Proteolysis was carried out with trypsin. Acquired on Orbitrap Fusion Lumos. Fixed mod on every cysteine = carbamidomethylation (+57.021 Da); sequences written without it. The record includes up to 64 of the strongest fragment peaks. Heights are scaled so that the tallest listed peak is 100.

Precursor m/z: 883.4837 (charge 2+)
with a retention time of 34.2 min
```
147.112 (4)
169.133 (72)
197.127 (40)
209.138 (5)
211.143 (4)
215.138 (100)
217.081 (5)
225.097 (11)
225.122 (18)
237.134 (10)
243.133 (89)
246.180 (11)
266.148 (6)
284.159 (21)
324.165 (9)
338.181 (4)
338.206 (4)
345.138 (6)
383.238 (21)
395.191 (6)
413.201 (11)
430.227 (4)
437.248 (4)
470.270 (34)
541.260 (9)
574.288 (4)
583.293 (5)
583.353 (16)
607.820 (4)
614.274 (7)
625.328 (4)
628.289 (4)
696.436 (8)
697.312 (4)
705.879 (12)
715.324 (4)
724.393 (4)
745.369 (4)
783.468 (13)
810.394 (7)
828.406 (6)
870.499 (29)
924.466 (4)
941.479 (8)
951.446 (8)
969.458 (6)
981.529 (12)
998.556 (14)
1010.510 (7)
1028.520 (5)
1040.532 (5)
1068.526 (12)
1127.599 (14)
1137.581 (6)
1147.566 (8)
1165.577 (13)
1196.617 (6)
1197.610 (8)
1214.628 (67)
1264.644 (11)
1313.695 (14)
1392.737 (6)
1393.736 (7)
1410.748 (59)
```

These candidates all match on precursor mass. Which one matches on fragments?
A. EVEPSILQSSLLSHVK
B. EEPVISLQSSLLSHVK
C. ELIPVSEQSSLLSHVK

Answer: C
For the b and y ions, the match counts are 9 for A, 9 for B and 16 for C.

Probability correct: 0.99
Fragment matches: 215.138 a(2), 243.133 b(2), 169.133 int(PV-28), 1214.628 y(11), 1410.748 y(13), 197.127 int(PV), 470.270 y(4), 870.499 y(8), 383.238 y(3), 284.159 int(PVS), 225.122 b(2)-18, 583.353 y(5), 998.556 y(9), 1127.599 y(10), 1313.695 y(12), 783.468 y(7), 705.879 y(13)^2, 981.529 y(9)-17, 225.097 int(SH), 246.180 y(2), 413.201 int(PVSE), 237.134 int(HV), 324.165 int(SHV), 541.260 int(PVSEQ), 696.436 y(6), 1197.610 y(11)-17, 1393.736 y(13)-17, 1196.617 y(11)-18, 1392.737 y(13)-18, 345.138 int(SEQ), 266.148 int(PVS-18), 217.081 int(SE), 209.138 int(HV-28), 147.112 y(1), 338.181 int(LSH), 437.248 int(LSHV), 338.206 b(3)-18, 607.820 y(11)^2, 211.143 int(IP), 628.289 int(PVSEQS)